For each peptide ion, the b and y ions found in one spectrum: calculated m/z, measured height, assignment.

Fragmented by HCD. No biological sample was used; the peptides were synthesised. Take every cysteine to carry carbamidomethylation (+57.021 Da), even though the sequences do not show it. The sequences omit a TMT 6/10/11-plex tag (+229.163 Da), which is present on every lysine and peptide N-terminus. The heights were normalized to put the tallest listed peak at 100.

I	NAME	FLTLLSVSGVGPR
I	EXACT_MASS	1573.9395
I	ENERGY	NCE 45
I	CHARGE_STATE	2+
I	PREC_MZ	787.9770
mass/charge,Rel. Int. [%],ion
175.119,19,y1+
272.172,14,y2+
329.193,17,y3+
377.239,100,b1+
428.262,7,y4+
436.253,2,y9++
485.283,12,y5+
490.323,42,b2+
572.315,10,y6+
591.370,51,b3+
671.383,7,y7+
704.454,36,b4+
758.416,12,y8+
817.539,17,b5+
871.500,11,y9+
904.570,12,b6+
984.584,8,y10+
1085.631,11,y11+
1090.671,1,b8+
1198.715,7,y12+
1400.835,2,b12+

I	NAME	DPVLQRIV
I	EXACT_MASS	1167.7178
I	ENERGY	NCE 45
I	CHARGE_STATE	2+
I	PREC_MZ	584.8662
mass/charge,Rel. Int. [%],ion
118.086,2,y1+
231.170,7,y2+
345.197,100,b1+
387.271,7,y3+
442.250,19,b2+
469.785,10,b6++
515.330,5,y4+
541.318,51,b3+
628.414,6,y5+
654.402,19,b4+
727.482,2,y6+
782.461,6,b5+
824.535,60,y7+

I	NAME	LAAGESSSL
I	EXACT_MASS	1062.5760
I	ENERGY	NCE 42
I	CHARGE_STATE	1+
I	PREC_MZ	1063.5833
mass/charge,Rel. Int. [%],ion
132.102,1,y1+
219.134,3,y2+
343.254,100,b1+
414.291,74,b2+
485.328,26,b3+
542.350,20,b4+
671.393,13,b5+
758.425,4,b6+

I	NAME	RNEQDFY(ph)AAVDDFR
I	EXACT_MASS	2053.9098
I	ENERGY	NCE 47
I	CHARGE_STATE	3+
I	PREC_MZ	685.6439
mass/charge,Rel. Int. [%],ion
175.119,47,y1+
193.639,6,b1++
250.661,5,b2++
315.182,16,b3++
322.187,100,y2+
379.211,9,b4++
386.271,4,b1+
436.725,70,b5++
500.314,2,b2+
510.259,16,b6++
552.241,3,y4+
629.357,6,b3+
631.774,11,b7++
651.310,3,y5+
667.292,3,b8++
722.347,4,y6+
757.415,2,b4+
793.384,5,y7+
872.442,8,b5+
1019.511,2,b6+

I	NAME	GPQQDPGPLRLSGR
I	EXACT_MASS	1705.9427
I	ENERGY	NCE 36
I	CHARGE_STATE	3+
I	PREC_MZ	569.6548
mass/charge,Rel. Int. [%],ion
175.119,2,y1+
287.192,3,b1+
428.262,1,y8++
432.257,2,y4+
476.788,100,y9++
512.303,3,b3+
640.362,2,b4+
755.389,41,b5+
952.569,2,y9+

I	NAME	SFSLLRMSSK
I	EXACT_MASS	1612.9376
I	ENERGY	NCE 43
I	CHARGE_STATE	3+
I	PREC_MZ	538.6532
mass/charge,Rel. Int. [%],ion
317.202,29,b1+
376.276,62,y1+
419.244,4,y5++
463.308,48,y2+
464.271,31,b2+
467.290,29,b6++
475.786,6,y6++
532.328,13,y7++
550.340,74,y3+
551.303,100,b3+
575.844,10,y8++
619.842,6,b9++
649.379,15,y9++
664.387,86,b4+
681.380,65,y4+
777.471,23,b5+
837.481,3,y5+

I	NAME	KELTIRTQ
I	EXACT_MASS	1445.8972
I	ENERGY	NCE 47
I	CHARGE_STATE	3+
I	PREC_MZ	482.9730
mass/charge,Rel. Int. [%],ion
147.076,32,y1+
248.124,22,y2+
294.218,16,b1++
358.739,100,b2++
404.225,11,y3+
415.281,66,b3++
465.805,72,b4++
517.309,11,y4+
522.347,18,b5++
587.428,4,b1+
618.357,13,y5+
716.471,5,b2+
731.441,15,y6+
829.555,5,b3+
860.484,9,y7+

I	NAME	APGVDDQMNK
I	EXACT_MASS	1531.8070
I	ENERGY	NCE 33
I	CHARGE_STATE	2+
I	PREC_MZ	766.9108
mass/charge,Rel. Int. [%],ion
301.207,100,b1+
376.276,17,y1+
490.319,20,y2+
554.350,5,b4+
616.811,45,y9++
621.359,12,y3+
669.377,16,b5+
749.418,40,y4+
784.404,30,b6+
864.445,27,y5+
912.462,5,b7+
979.472,17,y6+
1135.562,4,y8+
1232.614,96,y9+

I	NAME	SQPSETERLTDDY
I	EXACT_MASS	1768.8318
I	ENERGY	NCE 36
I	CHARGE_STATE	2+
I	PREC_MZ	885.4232
mass/charge,Rel. Int. [%],ion
182.081,3,y1+
297.108,4,y2+
317.202,25,b1+
445.261,41,b2+
513.183,1,y4+
572.793,19,b8++
629.346,7,b4+
679.859,6,b10++
737.373,91,b11++
758.388,18,b5+
782.368,10,y6+
794.886,100,b12++
859.436,7,b6+
988.478,10,b7+
1012.458,8,y8+
1141.501,2,y9+
1228.533,3,y10+
1325.586,33,y11+
1453.644,4,y12+

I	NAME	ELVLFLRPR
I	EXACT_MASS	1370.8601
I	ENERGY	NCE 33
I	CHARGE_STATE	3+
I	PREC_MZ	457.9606
mass/charge,Rel. Int. [%],ion
175.119,7,y1+
272.172,36,y2+
344.716,7,y5++
359.213,14,b1+
472.297,79,b2+
507.335,21,y8++
541.357,14,y4+
571.365,100,b3+
599.381,7,b8++
684.449,50,b4+
688.425,7,y5+
801.509,14,y6+
831.518,7,b5+

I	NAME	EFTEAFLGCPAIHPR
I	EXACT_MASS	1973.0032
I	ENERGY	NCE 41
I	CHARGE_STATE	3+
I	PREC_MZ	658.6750
mass/charge,Rel. Int. [%],ion
175.119,20,y1+
272.172,34,y2+
345.706,7,y6++
359.213,23,b1+
409.231,16,y3+
506.281,12,b2+
522.315,12,y4+
593.352,17,y5+
607.329,17,b3+
690.405,73,y6+
736.371,85,b4+
807.409,100,b5+
808.406,12,y14++
850.435,12,y7+
907.457,51,y8+
954.477,41,b6+
1020.541,12,y9+
1124.583,4,b8+
1167.609,3,y10+

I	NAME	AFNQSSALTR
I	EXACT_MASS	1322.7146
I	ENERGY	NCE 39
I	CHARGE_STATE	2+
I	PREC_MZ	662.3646
mass/charge,Rel. Int. [%],ion
175.119,100,y1+
276.167,19,y2+
301.207,84,b1+
389.251,9,y3+
448.276,38,b2+
460.288,12,y4+
547.320,11,y5+
562.319,34,b3+
634.352,21,y6+
690.377,30,b4+
762.410,17,y7+
777.409,23,b5+
864.441,45,b6+
876.453,29,y8+
935.478,54,b7+
1023.522,47,y9+
1048.562,19,b8+
1149.610,26,b9+

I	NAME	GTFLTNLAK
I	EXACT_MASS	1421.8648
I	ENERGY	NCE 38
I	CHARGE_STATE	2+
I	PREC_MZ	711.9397
mass/charge,Rel. Int. [%],ion
287.192,36,b1+
376.276,100,y1+
388.239,55,b2+
447.313,67,y2+
535.308,64,b3+
560.397,24,y3+
648.392,42,b4+
674.440,27,y4+
749.440,24,b5+
775.488,33,y5+
863.482,36,b6+
888.572,15,y6+
976.567,21,b7+
1035.640,9,y7+
1047.604,15,b8+
1136.688,3,y8+

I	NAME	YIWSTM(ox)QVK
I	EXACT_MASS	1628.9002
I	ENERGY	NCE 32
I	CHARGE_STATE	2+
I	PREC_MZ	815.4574
mass/charge,Rel. Int. [%],ion
376.276,71,y1+
393.234,100,b1+
475.344,27,y2+
506.318,85,b2+
603.403,19,y3+
692.397,29,b3+
779.429,18,b4+
851.486,8,y5+
880.477,11,b5+
938.518,15,y6+
1027.512,5,b6+
1124.597,13,y7+
1155.571,6,b7+
1237.681,6,y8+
1254.639,6,b8+